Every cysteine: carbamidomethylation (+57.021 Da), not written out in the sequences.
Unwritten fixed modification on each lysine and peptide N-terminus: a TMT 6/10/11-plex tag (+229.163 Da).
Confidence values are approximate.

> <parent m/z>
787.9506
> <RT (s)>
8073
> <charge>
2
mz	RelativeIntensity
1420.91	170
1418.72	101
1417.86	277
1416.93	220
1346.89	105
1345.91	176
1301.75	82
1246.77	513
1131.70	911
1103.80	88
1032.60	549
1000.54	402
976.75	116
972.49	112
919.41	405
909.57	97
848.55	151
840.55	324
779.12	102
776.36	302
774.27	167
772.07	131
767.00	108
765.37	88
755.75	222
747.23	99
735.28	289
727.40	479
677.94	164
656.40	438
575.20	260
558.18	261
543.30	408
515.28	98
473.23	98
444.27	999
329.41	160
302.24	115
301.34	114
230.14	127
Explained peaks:
- b2, 444.27
- y10, 1131.70
- y9, 1032.60
- y11, 1246.77
- b5, 727.40
- b4, 656.40
- b3, 543.30
- y8, 919.41
- b7, 1000.54
- b6, 840.55
- y6, 735.28
- y5, 575.20
- b1, 329.41
- y7, 848.55
- a1, 301.34
- a7, 972.49
- parent-H2O²⁺, 779.12
- a3, 515.28
- b10, 1301.75
Ranked matches: {"VDVLALCPGFVR": "99%"}
Formula: C69[13C]4H120N17[15N]O18S
Theoretical neutral mass: 1573.8853 Da
Bonds covered: 8 of 11
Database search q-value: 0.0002
Source protein: Beta-keto acyl reductase (PAPYR_3852, A0ABQ8ULR7)
Location: 229-240
Observed mass: 1573.887 Da

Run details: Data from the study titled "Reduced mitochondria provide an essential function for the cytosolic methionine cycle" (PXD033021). The sample material stems from Paratrimastix pyriformis. The sample: material: cells; tmt channels: differential centrifugation subcellular fractions (LOPIT). The proteins were cleaved with trypsin. How were the spectra acquired? On Orbitrap Fusion, using CID. Fragment tolerance: 0.5 m/z.